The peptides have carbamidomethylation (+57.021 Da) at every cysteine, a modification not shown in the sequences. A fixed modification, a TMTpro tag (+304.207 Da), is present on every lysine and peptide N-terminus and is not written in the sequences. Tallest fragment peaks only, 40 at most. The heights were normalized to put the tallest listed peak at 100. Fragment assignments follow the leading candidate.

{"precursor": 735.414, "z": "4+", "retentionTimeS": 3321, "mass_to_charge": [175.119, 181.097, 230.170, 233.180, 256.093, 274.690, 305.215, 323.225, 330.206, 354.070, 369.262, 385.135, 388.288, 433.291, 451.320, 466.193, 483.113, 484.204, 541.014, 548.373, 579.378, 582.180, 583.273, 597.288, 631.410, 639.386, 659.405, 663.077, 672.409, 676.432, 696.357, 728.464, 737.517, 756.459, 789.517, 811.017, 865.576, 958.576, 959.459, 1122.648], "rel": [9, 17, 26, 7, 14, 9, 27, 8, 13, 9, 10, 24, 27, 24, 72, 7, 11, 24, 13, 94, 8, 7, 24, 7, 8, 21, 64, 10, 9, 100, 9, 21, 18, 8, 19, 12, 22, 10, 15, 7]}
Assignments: 451.320 is y1 +K; 548.373 is y2 +P; 274.690 is y2 2+; 737.517 is b1 +K; 369.262 is b1 2+; 865.576 is b2 +Q; 433.291 is b2 2+; 811.017 is b6 2+; 541.014 is b6 3+; 631.410 is y3-H3PO4; 728.464 is y4-H3PO4; 958.576 is b9-H3PO4 2+; 659.405 is internal PKE; 756.459 is internal PPKE; 305.215 is tag ion
Call: KQPPKEPS(ph)EVPT(ph)PK
Reliability: 0.99
Modifications: phosphorylation on S8 and phosphorylation on T12 | Bond coverage: 5 of 13 | Observed mass: 2937.627 Da | Residues the ladder does not order: P3-E6, P7-T12

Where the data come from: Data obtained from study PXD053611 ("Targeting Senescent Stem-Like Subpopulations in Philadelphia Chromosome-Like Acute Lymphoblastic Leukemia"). The specimen is from Mus musculus. Enzyme: trypsin. Tandem mass spectra were obtained on Q Exactive HF by means of HCD fragmentation.